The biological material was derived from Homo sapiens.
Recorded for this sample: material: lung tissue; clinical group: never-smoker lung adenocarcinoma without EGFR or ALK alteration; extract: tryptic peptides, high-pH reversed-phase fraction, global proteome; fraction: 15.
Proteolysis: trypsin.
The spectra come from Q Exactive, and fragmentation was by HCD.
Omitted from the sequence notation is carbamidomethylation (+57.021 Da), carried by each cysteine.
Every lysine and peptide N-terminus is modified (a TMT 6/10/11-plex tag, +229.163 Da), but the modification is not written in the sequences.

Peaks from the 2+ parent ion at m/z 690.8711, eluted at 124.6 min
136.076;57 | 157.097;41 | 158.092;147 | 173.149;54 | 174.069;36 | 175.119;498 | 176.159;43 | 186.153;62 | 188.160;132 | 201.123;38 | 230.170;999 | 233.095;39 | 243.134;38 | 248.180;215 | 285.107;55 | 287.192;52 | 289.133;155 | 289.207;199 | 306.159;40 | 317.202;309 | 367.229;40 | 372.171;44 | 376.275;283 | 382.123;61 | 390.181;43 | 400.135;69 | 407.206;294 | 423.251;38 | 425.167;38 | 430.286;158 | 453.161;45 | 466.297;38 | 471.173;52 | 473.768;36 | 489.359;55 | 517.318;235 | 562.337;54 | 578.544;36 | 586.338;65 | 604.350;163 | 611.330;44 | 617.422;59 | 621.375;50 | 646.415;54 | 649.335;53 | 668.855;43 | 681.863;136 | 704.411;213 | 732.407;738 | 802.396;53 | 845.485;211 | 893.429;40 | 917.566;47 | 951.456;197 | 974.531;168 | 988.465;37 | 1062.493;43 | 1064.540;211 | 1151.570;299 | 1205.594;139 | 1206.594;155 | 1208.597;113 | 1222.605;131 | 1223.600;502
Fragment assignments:
| m/z | ion |
|---|---|
| 175.119 | y1+ +R |
| 306.159 | y2+ +M |
| 407.206 | y3+ +T |
| 649.335 | y5+ +IE |
| 951.456 | y8+ +SSQ |
| 1064.540 | y9+ +L |
| 317.202 | b1+ +S |
| 430.286 | b2+ +L |
| 517.318 | b3+ +S |
| 604.350 | b4+ +S |
| 732.407 | b5+ +Q |
| 845.485 | b6+ +I |
| 974.531 | b7+ +E |
| 158.092 | y1-NH3+ |
| 289.133 | y2-NH3+ |
| 390.181 | y3-NH3+ |
| 586.338 | b4-H2O+ |
| 289.207 | a1+ |
| 704.411 | a5+ |
| 681.863 | prec-H2O++ |
| 201.123 | int LS |
| 233.095 | int TM |
| 243.134 | int IE |
| 230.170 | tag ion |
Candidate: SLSSQIETMR (99%)
Mods: only the fixed ones; Elemental formula: C54[13C]4H102N15[15N]O20S; Precursor error: -0.4 ppm; Bond coverage: 9 of 9; Protein match: Collagen alpha-2(V) chain (COL5A2, P05997); Residues: 1274-1283; Taxon: Homo sapiens; Observed mass: 1379.728 Da; Order taken from the database: none